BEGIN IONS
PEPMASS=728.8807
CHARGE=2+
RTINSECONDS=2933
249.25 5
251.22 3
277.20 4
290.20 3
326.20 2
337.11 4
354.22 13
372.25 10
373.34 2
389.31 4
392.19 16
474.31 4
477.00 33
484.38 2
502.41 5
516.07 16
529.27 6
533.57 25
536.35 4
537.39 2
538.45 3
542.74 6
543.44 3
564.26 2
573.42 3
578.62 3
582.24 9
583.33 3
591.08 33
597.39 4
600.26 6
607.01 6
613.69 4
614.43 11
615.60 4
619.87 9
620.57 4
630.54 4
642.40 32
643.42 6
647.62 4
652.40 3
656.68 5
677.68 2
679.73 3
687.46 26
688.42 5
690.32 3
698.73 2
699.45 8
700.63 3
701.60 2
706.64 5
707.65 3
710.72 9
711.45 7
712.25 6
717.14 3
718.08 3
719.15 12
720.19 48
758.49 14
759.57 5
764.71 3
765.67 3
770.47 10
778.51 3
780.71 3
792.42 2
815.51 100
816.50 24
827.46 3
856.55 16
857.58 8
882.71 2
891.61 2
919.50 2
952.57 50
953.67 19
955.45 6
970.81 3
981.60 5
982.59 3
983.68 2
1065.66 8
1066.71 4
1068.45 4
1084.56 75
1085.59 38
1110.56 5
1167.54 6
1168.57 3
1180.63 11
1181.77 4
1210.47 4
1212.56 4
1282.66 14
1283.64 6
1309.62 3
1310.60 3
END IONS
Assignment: YIDLHGAGQLVDR
P(correct): 99%
Modified residues: none
Calculated monoisotopic mass: 1455.7470 Da
Precursor error: -0.1 ppm
Bonds covered: 11 of 12
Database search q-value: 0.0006
Precursor neutral mass: 1455.747 Da
Order taken from the database: Y1-I2
Peak labels: y2 (290.20) | y3 (389.31) | y4 (502.41) | y5 (630.54) | y6 (687.46) | y7 (758.49) | y8 (815.51) | y9 (952.57) | y9^2 (477.00) | y10 (1065.66) | y10^2 (533.57) | y11 (1180.63) | y11^2 (591.08) | b2 (277.20) | b3 (392.19) | b5 (642.40) | b6 (699.45) | b7 (770.47) | b8 (827.46) | b9 (955.45) | b12 (1282.66) | y3-17 (372.25) | y4-18 (484.38) | a2 (249.25) | a5 (614.43) | precursor-18^2 (720.19) | y3-17 13C (373.34) | b5 13C (643.42) | y6 13C (688.42) | b6 13C (700.63) | y7 13C (759.57) | y8 13C (816.50) | y9 13C (953.67) | y10 13C (1066.71) | y11 13C (1181.77) | b12 13C (1283.64)

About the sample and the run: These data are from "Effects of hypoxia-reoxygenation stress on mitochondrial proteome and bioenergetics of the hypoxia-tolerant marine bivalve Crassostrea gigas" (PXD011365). This sample is of Magallana gigas origin. Conditions of this sample: material: gill mitochondria. Proteins were proteolysed with trypsin. MS/MS fragmentation: CID. The fragment scans are low resolution (about ±0.5 m/z).